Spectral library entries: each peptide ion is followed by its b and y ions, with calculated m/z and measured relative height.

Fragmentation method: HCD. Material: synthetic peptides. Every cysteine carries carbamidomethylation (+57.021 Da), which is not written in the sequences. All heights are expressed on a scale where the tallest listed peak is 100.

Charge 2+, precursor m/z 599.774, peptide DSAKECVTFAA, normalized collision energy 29
161.092 <100%> (y(2))
203.066 <15%> (b(2))
274.103 <3%> (b(3))
308.160 <22%> (y(3))
346.139 <8%> (b(6)²⁺)
395.674 <9%> (b(7)²⁺)
402.198 <10%> (b(4))
409.208 <9%> (y(4))
446.197 <74%> (b(8)²⁺)
519.732 <14%> (b(9)²⁺)
531.241 <14%> (b(5))
555.250 <4%> (b(10)²⁺)
691.272 <25%> (b(6))
790.340 <45%> (b(7))
891.388 <87%> (b(8))
996.482 <5%> (y(9))
1038.456 <43%> (b(9))
1109.493 <4%> (b(10))

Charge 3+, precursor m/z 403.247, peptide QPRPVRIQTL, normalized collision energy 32
132.102 <100%> (y(1))
226.119 <4%> (b(2))
233.150 <23%> (y(2))
367.725 <12%> (b(6)²⁺)
424.267 <28%> (b(7)²⁺)
474.292 <20%> (y(4))
488.296 <12%> (b(8)²⁺)
491.811 <5%> (y(8)²⁺)
538.820 <9%> (b(9)²⁺)
540.338 <46%> (y(9)²⁺)
578.341 <5%> (b(5))
826.515 <18%> (y(7))

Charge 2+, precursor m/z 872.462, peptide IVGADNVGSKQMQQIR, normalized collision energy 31
175.119 <32%> (y(1))
213.160 <18%> (b(2))
270.181 <20%> (b(3))
288.203 <10%> (y(2))
341.218 <4%> (b(4))
416.262 <13%> (y(3))
456.245 <7%> (b(5))
538.287 <7%> (y(9)²⁺)
544.320 <16%> (y(4))
570.288 <12%> (b(6))
587.822 <9%> (y(10)²⁺)
644.843 <31%> (y(11)²⁺)
669.357 <12%> (b(7))
675.361 <25%> (y(5))
702.357 <22%> (y(12)²⁺)
726.378 <1%> (b(8))
728.864 <1%> (b(14)²⁺)
737.875 <14%> (y(13)²⁺)
766.386 <100%> (y(14)²⁺)
785.406 <1%> (b(15)²⁺)
803.419 <36%> (y(6))
813.410 <2%> (b(9))
815.920 <42%> (y(15)²⁺)
931.514 <15%> (y(7))
941.505 <2%> (b(10))
1018.546 <15%> (y(8))
1069.564 <4%> (b(11))
1075.568 <94%> (y(9))
1174.636 <17%> (y(10))
1200.604 <2%> (b(12))
1288.679 <15%> (y(11))
1328.663 <2%> (b(13))
1403.706 <13%> (y(12))
1474.743 <2%> (y(13))
1531.765 <13%> (y(14))
1569.805 <1%> (b(15))